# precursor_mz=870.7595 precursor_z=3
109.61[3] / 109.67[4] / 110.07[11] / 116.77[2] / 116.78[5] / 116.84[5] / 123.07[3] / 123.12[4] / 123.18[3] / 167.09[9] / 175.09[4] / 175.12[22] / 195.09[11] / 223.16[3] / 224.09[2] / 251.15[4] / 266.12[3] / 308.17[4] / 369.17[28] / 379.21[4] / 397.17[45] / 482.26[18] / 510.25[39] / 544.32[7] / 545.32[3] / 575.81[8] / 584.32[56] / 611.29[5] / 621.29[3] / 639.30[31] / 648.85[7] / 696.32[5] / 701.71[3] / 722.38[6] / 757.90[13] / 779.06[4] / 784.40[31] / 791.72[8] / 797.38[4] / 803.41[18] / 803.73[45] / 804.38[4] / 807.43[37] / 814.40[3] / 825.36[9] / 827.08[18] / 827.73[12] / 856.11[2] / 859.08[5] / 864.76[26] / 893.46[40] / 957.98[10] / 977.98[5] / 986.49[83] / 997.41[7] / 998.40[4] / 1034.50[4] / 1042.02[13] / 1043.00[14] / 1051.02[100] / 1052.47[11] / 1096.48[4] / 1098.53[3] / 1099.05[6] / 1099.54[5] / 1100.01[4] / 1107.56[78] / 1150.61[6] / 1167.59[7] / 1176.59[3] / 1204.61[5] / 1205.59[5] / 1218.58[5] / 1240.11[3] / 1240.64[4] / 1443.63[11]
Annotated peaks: y1 +R (175.12), y5 (544.32), y12 2+ (584.32), y13 2+ +E (648.85), y14 2+ +F (722.38), y15 2+ +A (757.90), y16 2+ +V (807.43), y18 2+ +GD (893.46), y19 2+ +E (957.98), y20 2+ +G (986.49), y21 2+ +E (1051.02), y22 2+ +L (1107.56), y23 3+ +H (784.40), y25 2+ +AG (1240.11), y25 3+ (827.08), b4 (397.17), b5 +L (510.25), b6 +E (639.30), b7 +G (696.32), b8 +E (825.36), b10 +GD (997.41), b11 +V (1096.48), b14 +AFE (1443.63), b25 2+ (1218.58), y12-NH3 (1150.61), y12-NH3 2+ (575.81), y20-NH3 2+ (977.98), y21-H2O 2+ (1042.02), y22-NH3 2+ (1099.05), b6-H2O (621.29), a2 (175.09), a4 (369.17), a5 (482.26), prec-H2O 3+ (864.76), internal GH-CO (167.09), internal GH (195.09), internal HL-CO (223.16), internal HL (251.15), internal AGH (266.12), internal GHL (308.17), internal AGHL (379.21), immonium H (110.07)
Hits:
1. MAGHLEGEGDVAFEPGQGAGRPGSKR: 99%
Molecular formula: C109H172N36O37S; Mass error: +6.2 ppm; Bonds covered: 14 of 25; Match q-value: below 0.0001; Protein match: Uncharacterized protein (C3Y92_14325, A0A4P6HNU4)

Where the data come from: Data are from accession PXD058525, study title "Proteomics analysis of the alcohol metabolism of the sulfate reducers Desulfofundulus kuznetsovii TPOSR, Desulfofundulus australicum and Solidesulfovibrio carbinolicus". Experimental condition: material: cells; genotype: wild type; treatment: electron donor: ethanol; dose: 20 mM; medium: sulfate basal medium with cobalt and vitamin B12; time: mid-exponential phase. Proteolysis was carried out with trypsin. The measurements used Orbitrap Exploris 480 as the mass spectrometer and HCD for fragmentation.